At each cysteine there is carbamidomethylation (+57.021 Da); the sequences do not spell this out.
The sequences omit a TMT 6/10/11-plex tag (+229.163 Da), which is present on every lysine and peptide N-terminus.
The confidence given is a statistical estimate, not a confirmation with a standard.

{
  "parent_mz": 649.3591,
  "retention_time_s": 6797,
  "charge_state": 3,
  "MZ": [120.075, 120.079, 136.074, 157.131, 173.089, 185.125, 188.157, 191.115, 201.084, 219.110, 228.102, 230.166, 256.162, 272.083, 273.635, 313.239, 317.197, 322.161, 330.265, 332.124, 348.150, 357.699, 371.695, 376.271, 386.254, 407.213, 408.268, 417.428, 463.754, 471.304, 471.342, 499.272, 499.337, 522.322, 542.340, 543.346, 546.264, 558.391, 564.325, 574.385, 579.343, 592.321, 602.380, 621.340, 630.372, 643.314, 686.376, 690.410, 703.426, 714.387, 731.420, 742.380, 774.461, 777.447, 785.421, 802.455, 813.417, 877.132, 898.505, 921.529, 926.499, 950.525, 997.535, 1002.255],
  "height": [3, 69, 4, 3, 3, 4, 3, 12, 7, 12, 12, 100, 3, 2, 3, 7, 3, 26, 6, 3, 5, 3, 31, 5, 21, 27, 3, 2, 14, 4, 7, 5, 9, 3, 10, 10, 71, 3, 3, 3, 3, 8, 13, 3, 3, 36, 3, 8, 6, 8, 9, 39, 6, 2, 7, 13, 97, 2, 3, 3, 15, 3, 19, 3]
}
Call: no confident match

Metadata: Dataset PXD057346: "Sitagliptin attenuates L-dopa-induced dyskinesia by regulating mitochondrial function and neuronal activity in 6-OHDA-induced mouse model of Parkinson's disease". Sampled organism(s): Mus musculus. The sample: run type: fraction series; material: striatum; mixed conditions: vehicle + L-dopa and sitagliptin + L-dopa; fraction: fraction 09. Digestion enzyme: trypsin. Which instrument and fragmentation? Orbitrap Exploris 240 and HCD.